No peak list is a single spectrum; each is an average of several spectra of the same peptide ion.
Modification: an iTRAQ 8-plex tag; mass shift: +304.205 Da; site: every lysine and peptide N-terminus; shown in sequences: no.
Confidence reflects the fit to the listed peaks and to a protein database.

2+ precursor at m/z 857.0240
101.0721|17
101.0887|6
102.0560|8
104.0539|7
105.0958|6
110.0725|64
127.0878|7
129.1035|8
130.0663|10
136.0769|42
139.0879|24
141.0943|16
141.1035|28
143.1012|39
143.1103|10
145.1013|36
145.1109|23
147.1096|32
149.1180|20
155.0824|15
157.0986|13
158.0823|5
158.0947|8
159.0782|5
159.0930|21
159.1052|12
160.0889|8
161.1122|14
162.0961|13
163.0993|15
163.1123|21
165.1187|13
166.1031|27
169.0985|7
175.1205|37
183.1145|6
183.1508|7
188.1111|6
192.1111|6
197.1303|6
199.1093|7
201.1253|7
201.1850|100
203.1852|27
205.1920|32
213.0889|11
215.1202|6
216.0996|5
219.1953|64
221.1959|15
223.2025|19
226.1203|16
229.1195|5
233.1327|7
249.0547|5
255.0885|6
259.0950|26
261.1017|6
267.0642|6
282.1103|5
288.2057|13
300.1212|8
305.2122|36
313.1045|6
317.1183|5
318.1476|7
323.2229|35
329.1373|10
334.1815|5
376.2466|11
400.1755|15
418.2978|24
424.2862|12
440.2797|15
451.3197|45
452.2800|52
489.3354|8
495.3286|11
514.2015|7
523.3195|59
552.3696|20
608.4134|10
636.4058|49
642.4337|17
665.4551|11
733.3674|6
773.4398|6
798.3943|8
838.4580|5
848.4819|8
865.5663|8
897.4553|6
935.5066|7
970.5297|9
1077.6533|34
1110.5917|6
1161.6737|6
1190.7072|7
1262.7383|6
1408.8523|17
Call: FALPDSILTK (confident)
Calculated monoisotopic mass: 1712.0334 Da | Share of listed intensity explained: 24% | Cleavages seen: 8 of 9 | From protein: Probable iron export ATP-binding protein FetA (fetA, P77279) | Location: 124-133 | Organism: Escherichia coli | Residues the ladder does not order: P4-D5
What each peak is:
451.3197	y1
552.3696	y2
665.4551	y3
865.5663	y5
1077.6533	y7
1190.7072	y8
452.2800	b1
523.3195	b2
636.4058	b3
848.4819	b5
935.5066	b6
1161.6737	b8
1262.7383	b9
424.2862	a1
495.3286	a2
608.4134	a3
282.1103	PDS-18 internal
300.1212	PDS internal
305.2122	cleaved tag

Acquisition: Sample: Escherichia coli. The technique used to fragment the peptides was HCD.